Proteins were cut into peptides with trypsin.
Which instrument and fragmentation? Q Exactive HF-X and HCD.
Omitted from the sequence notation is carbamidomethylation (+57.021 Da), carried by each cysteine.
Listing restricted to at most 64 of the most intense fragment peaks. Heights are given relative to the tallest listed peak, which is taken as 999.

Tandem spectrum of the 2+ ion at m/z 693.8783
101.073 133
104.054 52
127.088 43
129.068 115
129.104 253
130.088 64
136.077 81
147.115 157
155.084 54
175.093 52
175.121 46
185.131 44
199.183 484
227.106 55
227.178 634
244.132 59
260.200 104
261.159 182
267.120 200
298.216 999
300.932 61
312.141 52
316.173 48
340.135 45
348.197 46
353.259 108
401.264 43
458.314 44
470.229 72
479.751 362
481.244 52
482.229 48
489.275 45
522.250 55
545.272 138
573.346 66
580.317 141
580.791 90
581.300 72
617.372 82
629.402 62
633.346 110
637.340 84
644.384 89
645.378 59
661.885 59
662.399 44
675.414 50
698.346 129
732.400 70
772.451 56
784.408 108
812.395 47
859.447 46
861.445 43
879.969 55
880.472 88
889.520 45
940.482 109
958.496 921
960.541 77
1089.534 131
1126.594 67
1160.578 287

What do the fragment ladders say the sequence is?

A precursor at m/z 693.8783 with charge 2+ means a neutral mass of 1385.742 Da.

y ladder (C-terminus first), start = water + proton (19.018):
y1 147.115: +128.097 = K
y2 261.159: +114.044 = N
y4 489.275: +228.116 = a gap that fits D + L/I, or E + V (order open)
y5 617.372: +128.097 = K
y6 732.400: +115.028 = D
y7 861.445: +129.045 = E
y8 958.496: +97.051 = P
y9 1089.534: +131.038 = M
y10 1160.578: +71.044 = A
What is left from the last y ion to MH+: 226.17 = a mass that would fit L/I + L/I

Reading the b ions from the N-terminus, with a proton (1.007) as the start:
b2 227.178: +226.171 = a mass that would fit L/I + L/I
b3 298.216: +71.038 = A
b 1126.594: +828.378 = residues not identified by this step
Taking water and the last b ion from MH+ leaves 242.14 = a gap that fits E + L/I, or K + N (order open)

Combined: <gap 226.171>AMPEDK<gap 228.116>NK. These steps give only the mass of each gap.

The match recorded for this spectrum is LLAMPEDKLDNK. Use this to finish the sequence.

226.171 = LL (calculated 226.168)
228.116 = LD (calculated 228.111)
Its calculated mass is 1385.722 Da, and the precursor gives 1385.742.

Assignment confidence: firm, 99%
Assignments: immonium M 104.054 | y1-18 129.104 | y1-17 130.088 | y1 147.115 | int LA 185.131 | a2 199.183 | int PE 227.106 | b2 227.178 | y2-17 244.132 | y2 261.159 | b3 298.216 | int LAM 316.173 | int PEDK 470.229 | y8^2 479.751 | y4 489.275 | y9^2 545.272 | y10^2 580.791 | y5 617.372 | b6-18 637.340 | int PEDKLD 698.346 | y6 732.400 | y7 861.445 | b8-18 880.472 | y8-18 940.482 | y8 958.496 | y9 1089.534 | b10 1126.594 | y10 1160.578